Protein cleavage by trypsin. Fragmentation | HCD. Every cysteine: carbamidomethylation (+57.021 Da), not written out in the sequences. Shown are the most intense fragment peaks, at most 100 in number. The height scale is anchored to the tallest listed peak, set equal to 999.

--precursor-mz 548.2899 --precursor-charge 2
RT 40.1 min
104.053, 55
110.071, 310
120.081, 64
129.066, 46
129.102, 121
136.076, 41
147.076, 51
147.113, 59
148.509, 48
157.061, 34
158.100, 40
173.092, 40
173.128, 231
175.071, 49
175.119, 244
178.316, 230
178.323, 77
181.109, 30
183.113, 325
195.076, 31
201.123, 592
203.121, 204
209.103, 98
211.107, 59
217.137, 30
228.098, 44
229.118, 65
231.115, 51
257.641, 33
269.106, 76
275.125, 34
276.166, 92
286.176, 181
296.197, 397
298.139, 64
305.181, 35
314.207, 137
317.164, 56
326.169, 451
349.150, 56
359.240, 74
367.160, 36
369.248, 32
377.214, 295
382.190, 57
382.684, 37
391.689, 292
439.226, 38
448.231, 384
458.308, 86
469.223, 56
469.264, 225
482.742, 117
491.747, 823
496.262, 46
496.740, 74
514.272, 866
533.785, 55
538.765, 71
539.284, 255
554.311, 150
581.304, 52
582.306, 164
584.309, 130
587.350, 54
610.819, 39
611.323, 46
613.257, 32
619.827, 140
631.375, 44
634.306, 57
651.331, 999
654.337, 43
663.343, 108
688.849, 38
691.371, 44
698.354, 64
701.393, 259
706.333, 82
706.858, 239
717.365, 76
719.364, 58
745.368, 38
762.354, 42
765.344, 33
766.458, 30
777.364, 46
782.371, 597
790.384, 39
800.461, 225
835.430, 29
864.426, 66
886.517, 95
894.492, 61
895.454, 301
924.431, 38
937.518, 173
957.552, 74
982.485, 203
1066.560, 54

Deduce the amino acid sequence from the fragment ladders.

From precursor m/z 548.2899 and charge 2+, the neutral mass comes to 1094.565 Da.

y ions, from the C-terminus, starting at water plus a proton (19.018):
y1 175.119: +156.101 = R
y2 276.166: +101.047 = T
y3 377.214: +101.048 = T
y4 514.272: +137.058 = H
y5 651.331: +137.059 = H
y6 782.371: +131.040 = M
y7 895.454: +113.083 = L/I
y8 982.485: +87.031 = S
Final y -> MH+: 113.09 = L/I

For the b series, read from the N-terminus and start from a proton (1.007):
b2 201.123: +200.116 = perhaps L/I + S, or T + V (order unknown)
b3 314.207: +113.084 = L/I
b5 582.306: +268.099 = perhaps H + M (order unknown)
b6 719.364: +137.058 = H
The gap from the last b ion to the whole peptide (MH+, less water) is 358.20, which corresponds to an unread stretch

Sequence matched: LSLMHHTTR (theoretical mass 1094.565 Da). Telling L from I takes more than these masses.

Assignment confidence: 99%
Peak annotations: 651.331 = y5 | 514.272 = y4 | 491.747 = y8 2+ | 782.371 = y6 | 201.123 = b2 | 326.169 = y5 2+ | 296.197 = b3-H2O | 448.231 = y7 2+ | 183.113 = b2-H2O | 110.071 = imm. H | 895.454 = y7 | 377.214 = y3 | 391.689 = y6 2+ | 539.284 = precursor-H2O 2+ | 175.119 = y1 | 173.128 = a2 | 982.485 = y8 | 582.306 = b5 | 554.311 = a5 | 314.207 = b3 | 482.742 = y8-H2O 2+ | 276.166 = y2 | 269.106 = internal MH | 719.364 = b6 | 382.190 = internal LMH | 634.306 = y5-NH3 | 469.223 = internal SLMH | 317.164 = y5-H2O 2+ | 104.053 = imm. M | 496.262 = y4-H2O | 691.371 = a6 | 439.226 = y7-H2O 2+ | 382.684 = y6-H2O 2+ | 275.125 = internal HH | 257.641 = y4 2+ | 765.344 = y6-NH3